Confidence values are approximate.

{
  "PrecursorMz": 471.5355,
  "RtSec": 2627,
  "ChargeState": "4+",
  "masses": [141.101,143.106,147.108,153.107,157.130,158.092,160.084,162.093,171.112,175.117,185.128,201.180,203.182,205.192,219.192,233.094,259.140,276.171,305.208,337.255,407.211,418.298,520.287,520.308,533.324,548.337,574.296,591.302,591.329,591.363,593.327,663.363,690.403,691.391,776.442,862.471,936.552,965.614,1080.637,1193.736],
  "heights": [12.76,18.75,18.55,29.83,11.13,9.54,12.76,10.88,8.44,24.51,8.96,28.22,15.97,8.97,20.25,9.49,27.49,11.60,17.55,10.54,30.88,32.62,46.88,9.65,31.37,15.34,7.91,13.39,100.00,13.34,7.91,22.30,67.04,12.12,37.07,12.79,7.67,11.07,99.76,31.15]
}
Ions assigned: 158.092 -> y1-NH3+ | 171.112 -> internal-VA | 175.117 -> y1+ | 185.128 -> internal-AL | 233.094 -> internal-MT | 259.140 -> y2-NH3+ | 276.171 -> y2+ | 407.211 -> y3+ | 418.298 -> b1+ | 520.287 -> y4+ | 533.324 -> b2+ | 548.337 -> internal-DK(+304.21) | 574.296 -> y5-NH3+ | 591.329 -> y5+ | 663.363 -> internal-DK(+304.21)D | 690.403 -> y6+ | 776.442 -> internal-DK(+304.21)DI | 965.614 -> b3+ | 1080.637 -> b4+ | 1193.736 -> b5+
Proposed peptide: (+304.21)-LDK(+304.21)DIVALMTR 99%
PTMs: an iTRAQ 8-plex tag on the N-terminus and an iTRAQ 8-plex tag on K3
Monoisotopic mass: 1882.1171 Da
Precursor mass error: -2.2 ppm
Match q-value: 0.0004
Organism: Mus musculus
Observed mass: 1882.113 Da

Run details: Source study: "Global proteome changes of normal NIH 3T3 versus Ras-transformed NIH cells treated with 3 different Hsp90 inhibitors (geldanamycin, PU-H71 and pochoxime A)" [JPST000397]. Taxonomy: Mus musculus. Recorded for this sample: material: cultured fibroblast cells; time: 24 h treatment; medium: DMEM with 10% fetal bovine serum; mixed in run: normal NIH-3T3 and Ras-transformed NIH-3T3 cells treated with vehicle (DMSO), geldanamycin, PU-H71 or pochoxime A. Peptides were produced with trypsin as the protease. Recorded on TripleTOF 5600.